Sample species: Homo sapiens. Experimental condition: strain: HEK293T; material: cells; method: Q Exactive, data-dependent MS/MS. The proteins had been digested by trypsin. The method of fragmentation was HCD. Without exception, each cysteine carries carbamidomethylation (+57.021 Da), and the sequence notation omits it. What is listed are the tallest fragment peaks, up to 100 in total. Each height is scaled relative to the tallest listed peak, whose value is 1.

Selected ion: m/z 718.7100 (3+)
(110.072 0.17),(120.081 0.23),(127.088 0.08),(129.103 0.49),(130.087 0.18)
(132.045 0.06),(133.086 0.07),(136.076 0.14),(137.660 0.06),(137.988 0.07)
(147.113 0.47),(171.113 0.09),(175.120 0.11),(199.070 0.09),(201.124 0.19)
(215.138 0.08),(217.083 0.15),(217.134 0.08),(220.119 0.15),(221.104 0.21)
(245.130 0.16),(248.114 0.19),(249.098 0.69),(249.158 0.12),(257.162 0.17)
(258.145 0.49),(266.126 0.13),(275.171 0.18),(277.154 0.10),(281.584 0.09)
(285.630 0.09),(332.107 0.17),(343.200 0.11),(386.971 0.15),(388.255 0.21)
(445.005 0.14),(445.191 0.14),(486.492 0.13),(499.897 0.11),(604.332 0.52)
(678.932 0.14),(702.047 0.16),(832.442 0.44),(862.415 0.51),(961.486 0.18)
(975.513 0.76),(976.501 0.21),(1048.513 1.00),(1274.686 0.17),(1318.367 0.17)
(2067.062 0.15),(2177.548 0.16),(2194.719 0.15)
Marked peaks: y1 +K = 147.113, y2 +Q = 275.171, y3 +L = 388.255, y5 +SE = 604.332, y7 +DI = 832.442, y8 +E = 961.486, y9 +S = 1048.513, y11 +II = 1274.686, b2 +QH = 266.126, y1-H2O = 129.103, y1-NH3 = 130.087, y2-H2O = 257.162, y2-NH3 = 258.145, b2-H2O = 248.114, b2-NH3 = 249.098, b7-H2O = 862.415, int SE-H2O = 199.070, int IS = 201.124, int SE = 217.083, int SED = 332.107, int ISED = 445.191, immonium H = 110.072
Sequences that fit:
- QHQ(+0.98)TRLDIISEDISELQK (85%)
- QHQTRLDIISEDISELQK at M+1 (10%)
The 1 Da shift has two readings: isotope or deamidation.
Modifications: deamidation on Q3
Calculated monoisotopic mass: 2153.0964 Da
Explained intensity: 60%
From protein: Nucleoporin p54 (NUP54, Q7Z3B4)
Precursor neutral mass: 2153.108 Da